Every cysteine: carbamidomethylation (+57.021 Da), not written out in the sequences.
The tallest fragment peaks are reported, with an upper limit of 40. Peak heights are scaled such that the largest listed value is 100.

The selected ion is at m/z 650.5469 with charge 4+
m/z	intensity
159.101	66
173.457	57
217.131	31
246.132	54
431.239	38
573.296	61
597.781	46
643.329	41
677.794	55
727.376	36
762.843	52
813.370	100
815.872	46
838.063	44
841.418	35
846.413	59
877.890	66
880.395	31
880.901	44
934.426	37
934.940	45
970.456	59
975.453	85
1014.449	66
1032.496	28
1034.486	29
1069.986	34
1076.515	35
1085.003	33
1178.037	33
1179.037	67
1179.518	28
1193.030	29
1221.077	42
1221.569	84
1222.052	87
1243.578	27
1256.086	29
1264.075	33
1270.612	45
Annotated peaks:
ion	m/z
z1	159.101
z2	246.132
z5	573.296
z7	846.413
z8	975.453
z9	1076.515
z14++	815.872
z15++	880.395
c2	217.131
c6	727.376
c7	841.418
c8	970.456
c10++	597.781
c11++	677.794
c13++	762.843
c14++	813.370
c15++	877.890
c16++	934.426
c17++	1014.449
c20++	1178.037
z15++ isotope	880.901
Candidate: AQRCPPNEHSCLGTELCVPMSR (prob. 99%)
Theoretical neutral mass: 2598.1560 Da; Bond coverage: 13 of 21; From protein: Prolow-density lipoprotein receptor-related protein 1 (Lrp1, Q91ZX7)

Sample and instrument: The biological material was derived from Mus musculus. The digest was prepared with trypsin. Mass spectrometer: LTQ Orbitrap Elite. Fragmentation method: ETD.